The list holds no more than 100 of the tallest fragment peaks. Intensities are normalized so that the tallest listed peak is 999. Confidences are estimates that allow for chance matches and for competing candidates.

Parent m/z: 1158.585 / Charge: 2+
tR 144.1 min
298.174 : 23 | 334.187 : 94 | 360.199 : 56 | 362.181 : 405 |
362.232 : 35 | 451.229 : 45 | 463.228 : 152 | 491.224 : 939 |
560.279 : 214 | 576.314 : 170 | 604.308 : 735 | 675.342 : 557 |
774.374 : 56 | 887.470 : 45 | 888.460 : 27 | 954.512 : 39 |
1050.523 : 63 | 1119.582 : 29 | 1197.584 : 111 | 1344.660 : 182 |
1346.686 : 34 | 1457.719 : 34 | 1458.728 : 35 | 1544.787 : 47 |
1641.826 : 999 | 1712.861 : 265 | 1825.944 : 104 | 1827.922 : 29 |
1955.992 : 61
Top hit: [Gln->pyro-Glu]-QLHELAPSIFFYLVDAEQGR, 0.99
Molecular formula: C108H158N26O31; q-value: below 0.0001; Precursor neutral mass: 2315.155 Da; Order taken from the database: Q1-H3, S8-I9, Y12-L13, V14-D15, Q18-R20
Assigned peaks: 298.174 (internal-PSI), 334.187 (a3), 360.199 (y3), 362.181 (b3), 451.229 (internal-HELA), 463.228 (a4), 491.224 (b4), 560.279 (y5), 576.314 (a5), 604.308 (b5), 675.342 (b6), 774.374 (y7), 954.512 (b9-H2O), 1050.523 (y9), 1119.582 (b10), 1197.584 (y10), 1344.660 (y11), 1544.787 (y13), 1641.826 (y14), 1712.861 (y15), 1825.944 (y16), 1827.922 (b16)

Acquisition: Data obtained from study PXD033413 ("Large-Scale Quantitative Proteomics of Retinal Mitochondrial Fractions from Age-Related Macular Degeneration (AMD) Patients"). This sample is of Homo sapiens origin. Sample conditions: material: retinal pigment epithelium, organelle-enriched fraction; clinical group: early AMD (Minnesota Grading System stage 2). Digestion enzyme: trypsin. Measurements were performed with Orbitrap Fusion Lumos as the instrument.